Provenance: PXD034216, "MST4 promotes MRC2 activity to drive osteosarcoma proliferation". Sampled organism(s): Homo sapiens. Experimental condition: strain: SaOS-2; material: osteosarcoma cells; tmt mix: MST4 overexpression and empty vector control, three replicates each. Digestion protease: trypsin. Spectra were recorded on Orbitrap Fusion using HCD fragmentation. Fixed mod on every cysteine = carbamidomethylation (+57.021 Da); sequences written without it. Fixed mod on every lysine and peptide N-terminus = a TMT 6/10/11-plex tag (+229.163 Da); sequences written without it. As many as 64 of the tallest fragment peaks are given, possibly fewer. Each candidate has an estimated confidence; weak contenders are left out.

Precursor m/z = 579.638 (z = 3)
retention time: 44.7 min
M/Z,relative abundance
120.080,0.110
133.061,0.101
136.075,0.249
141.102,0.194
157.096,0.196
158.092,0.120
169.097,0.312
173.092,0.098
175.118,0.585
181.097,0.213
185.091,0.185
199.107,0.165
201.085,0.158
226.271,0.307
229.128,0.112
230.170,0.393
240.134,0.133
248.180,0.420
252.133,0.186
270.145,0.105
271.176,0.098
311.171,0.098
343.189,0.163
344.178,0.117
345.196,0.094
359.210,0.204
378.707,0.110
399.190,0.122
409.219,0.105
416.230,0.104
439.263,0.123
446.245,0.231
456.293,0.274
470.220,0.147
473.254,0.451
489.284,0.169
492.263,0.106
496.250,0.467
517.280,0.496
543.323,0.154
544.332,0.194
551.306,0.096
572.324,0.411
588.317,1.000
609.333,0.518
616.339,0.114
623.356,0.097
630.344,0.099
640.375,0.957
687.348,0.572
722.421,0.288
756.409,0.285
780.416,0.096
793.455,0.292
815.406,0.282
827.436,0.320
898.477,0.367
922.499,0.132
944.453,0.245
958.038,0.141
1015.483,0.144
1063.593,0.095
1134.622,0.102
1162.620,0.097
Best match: ENVDQEALLSYAR
Estimated confidence: secure, 99%
Other contenders: -
Monoisotopic mass: 1735.8944 Da
Matched intensity: 38%
Bond coverage: 11 of 12
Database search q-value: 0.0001
Source protein: [F-actin]-monooxygenase MICAL3 (MICAL3, Q7RTP6)
Observed mass: 1735.892 Da
Order not fixed by the main ion series: Y11-A12
Peak assignments:
  136.075 imm Y
  158.092 y1-NH3
  175.118 y1
  229.128 y2-NH3
  230.170 tag ion
  359.210 b1
  409.219 y3
  473.254 b2
  496.250 y4
  544.332 a3
  572.324 b3
  609.333 y5
  687.348 b4
  722.421 y6
  793.455 y7
  815.406 b5
  922.499 y8
  944.453 b6
  1015.483 b7